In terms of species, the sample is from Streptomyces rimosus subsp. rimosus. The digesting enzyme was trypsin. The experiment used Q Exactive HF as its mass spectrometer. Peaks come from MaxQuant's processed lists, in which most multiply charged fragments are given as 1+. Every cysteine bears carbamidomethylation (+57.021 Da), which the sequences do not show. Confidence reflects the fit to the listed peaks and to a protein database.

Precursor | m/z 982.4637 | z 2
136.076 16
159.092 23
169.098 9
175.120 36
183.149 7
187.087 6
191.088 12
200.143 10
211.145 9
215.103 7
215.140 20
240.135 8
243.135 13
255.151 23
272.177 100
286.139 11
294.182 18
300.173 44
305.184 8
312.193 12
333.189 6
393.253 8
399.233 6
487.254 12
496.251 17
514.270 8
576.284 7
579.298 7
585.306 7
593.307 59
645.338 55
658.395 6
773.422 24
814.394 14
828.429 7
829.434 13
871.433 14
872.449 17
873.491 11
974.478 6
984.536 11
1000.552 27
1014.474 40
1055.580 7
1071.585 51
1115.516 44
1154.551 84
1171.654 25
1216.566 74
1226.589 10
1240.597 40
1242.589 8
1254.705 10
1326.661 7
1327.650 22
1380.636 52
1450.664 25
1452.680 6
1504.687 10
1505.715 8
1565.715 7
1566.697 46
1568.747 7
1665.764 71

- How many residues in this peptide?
  Number of residues: 17.

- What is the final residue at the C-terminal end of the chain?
  It is arginine (R).

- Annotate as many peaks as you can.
  136.076 [imm. Y], 159.092 [imm. W], 175.120 [y1+], 272.177 [a2+], 286.139 [VDA internal], 300.173 [b2+], 333.189 [y3+], 496.251 [y4+], 514.270 [b4+], 576.284 [y5-NH3+], 585.306 [b5+], 593.307 [y5+], 1014.474 [y9+], 1115.516 [y10+], 1216.566 [y11+], 1450.664 [y13+]

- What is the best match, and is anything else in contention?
  1. WIVDAYTTSNGYPYASR, probability 99%

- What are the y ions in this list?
  y1, y3, y4, y5, y9, y10, y11 and y13.

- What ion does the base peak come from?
  m/z 272.177 is due to a2+, that is, the first 2 residues (WI), charge 1+, minus CO.